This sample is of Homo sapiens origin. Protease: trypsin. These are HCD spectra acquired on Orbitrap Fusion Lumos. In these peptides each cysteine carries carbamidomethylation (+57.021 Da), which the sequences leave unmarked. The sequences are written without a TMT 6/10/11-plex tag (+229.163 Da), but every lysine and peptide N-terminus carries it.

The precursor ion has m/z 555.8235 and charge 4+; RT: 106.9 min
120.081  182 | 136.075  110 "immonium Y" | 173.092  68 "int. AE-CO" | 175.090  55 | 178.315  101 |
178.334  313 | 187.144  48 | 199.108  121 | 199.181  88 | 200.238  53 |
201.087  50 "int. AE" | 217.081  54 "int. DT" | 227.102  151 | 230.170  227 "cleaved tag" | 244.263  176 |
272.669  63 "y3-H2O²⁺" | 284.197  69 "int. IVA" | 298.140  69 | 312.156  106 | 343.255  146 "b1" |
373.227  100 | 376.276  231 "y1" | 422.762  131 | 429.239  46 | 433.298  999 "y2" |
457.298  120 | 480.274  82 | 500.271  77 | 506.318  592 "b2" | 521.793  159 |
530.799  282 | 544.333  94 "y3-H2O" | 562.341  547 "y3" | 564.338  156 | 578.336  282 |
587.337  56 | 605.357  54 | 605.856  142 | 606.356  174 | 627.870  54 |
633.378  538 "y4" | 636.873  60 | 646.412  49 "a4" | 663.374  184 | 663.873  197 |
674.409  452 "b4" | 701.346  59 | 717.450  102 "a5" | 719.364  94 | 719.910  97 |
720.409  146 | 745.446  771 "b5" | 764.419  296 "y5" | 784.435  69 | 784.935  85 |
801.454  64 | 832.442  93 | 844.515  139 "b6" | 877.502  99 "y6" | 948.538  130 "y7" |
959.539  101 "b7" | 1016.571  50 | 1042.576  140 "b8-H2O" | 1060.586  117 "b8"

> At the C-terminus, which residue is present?
K, that is, lysine.

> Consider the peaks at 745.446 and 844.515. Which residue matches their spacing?
gap=99.069; residue=valine (V); residue mass=99.068

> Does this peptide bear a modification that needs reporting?
No.

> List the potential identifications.
  LYPAAVDTIVAIMAEGK: very high

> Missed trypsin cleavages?
No missed sites.